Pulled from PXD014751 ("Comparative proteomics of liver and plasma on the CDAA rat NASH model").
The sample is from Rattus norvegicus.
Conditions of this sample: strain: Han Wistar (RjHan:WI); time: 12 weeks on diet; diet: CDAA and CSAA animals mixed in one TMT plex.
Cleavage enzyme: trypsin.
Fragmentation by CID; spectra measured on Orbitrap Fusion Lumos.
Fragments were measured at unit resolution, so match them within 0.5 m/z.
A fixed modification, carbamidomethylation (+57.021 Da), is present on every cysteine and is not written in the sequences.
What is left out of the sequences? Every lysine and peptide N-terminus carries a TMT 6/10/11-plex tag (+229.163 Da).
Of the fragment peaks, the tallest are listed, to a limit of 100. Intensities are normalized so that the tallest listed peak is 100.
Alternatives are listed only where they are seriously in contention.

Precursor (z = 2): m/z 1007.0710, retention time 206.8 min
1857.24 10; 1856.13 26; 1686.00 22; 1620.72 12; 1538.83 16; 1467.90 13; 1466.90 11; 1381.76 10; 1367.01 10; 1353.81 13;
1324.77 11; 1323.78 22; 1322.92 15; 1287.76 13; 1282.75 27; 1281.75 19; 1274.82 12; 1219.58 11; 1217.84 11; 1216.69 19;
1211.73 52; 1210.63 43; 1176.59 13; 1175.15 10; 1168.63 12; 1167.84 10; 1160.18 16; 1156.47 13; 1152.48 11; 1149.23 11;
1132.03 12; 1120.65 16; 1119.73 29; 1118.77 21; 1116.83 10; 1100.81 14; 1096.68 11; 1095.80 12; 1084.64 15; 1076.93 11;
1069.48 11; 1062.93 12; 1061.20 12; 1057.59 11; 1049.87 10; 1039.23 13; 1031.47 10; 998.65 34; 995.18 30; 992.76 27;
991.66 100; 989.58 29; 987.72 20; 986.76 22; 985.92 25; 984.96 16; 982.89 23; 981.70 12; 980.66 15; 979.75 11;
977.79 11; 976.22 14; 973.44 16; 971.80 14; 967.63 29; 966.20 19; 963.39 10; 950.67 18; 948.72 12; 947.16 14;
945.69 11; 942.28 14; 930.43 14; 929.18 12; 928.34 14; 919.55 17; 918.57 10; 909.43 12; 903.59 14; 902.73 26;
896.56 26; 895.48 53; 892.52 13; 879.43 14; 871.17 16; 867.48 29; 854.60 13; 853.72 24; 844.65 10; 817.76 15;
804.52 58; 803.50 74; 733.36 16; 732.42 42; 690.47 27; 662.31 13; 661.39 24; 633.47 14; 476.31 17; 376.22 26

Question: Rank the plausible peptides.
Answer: VFANAYLSDLGGSIK
Estimated confidence: 0.98

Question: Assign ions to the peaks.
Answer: 376.22 -> y1, 476.31 -> b2, 633.47 -> y4, 661.39 -> b4, 662.31 -> b4 isotope, 690.47 -> y5, 732.42 -> b5, 733.36 -> b5 isotope, 803.50 -> y6, 867.48 -> a6, 895.48 -> b6, 896.56 -> b6 isotope, 918.57 -> y7, 1118.77 -> y9, 1210.63 -> b9, 1281.75 -> y10, 1323.78 -> b10, 1324.77 -> b10 isotope, 1466.90 -> y12

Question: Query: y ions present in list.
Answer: y1, y4, y5, y6, y7, y9, y10 and y12.

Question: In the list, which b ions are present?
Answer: b2, b4, b5, b6, b9 and b10.